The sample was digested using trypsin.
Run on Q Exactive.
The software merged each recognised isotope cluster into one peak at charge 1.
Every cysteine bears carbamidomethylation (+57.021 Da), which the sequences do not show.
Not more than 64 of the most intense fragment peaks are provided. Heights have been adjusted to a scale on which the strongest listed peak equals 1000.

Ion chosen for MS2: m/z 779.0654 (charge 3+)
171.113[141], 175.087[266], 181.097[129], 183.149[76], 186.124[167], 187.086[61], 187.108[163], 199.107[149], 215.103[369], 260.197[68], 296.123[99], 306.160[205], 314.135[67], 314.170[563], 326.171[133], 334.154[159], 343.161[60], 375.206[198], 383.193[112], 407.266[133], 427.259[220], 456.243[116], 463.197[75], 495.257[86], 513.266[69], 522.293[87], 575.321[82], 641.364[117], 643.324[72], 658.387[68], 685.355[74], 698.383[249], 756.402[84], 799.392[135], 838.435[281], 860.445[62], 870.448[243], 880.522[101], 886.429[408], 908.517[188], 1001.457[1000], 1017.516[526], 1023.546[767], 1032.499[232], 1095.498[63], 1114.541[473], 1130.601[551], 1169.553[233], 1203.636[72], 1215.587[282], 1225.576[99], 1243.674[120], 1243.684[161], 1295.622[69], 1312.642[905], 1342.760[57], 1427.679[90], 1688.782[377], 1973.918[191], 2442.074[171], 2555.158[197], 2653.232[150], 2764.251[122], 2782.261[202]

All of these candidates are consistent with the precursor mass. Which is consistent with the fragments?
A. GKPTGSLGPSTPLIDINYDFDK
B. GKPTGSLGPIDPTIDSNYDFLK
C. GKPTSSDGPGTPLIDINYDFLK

B: GKPTGSLGPIDPTIDSNYDFLK. Counting the matched b and y ions gives 3 for A, 16 for B and 6 for C.

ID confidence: very strong
Peak labels:
| m/z | ion |
|---|---|
| 1001.457 | y8+ |
| 1312.642 | y11+ |
| 1023.546 | b11+ |
| 1114.541 | y9+ |
| 886.429 | y7+ |
| 1215.587 | y10+ |
| 698.383 | b8+ |
| 908.517 | b10+ |
| 186.124 | b2+ |
| 199.107 | internal-PT |
| 171.113 | internal-LG |
| 799.392 | y6+ |
| 326.171 | internal-PID |
| 407.266 | y3+ |
| 181.097 | internal-PT-H2O |
| 641.364 | b7+ |
| 456.243 | internal-PTGSL |
| 383.193 | internal-GPID |
| 880.522 | a10+ |
| 296.123 | internal-DPT-H2O |
| 1427.679 | y12+ |
| 522.293 | y4+ |
| 685.355 | y5+ |
| 1203.636 | b13-H2O+ |
| 513.266 | internal-PTGSLG |
| 1295.622 | y11-NH3+ |
| 260.197 | y2+ |
| 314.135 | internal-DPT |
| 343.161 | internal-PTGS |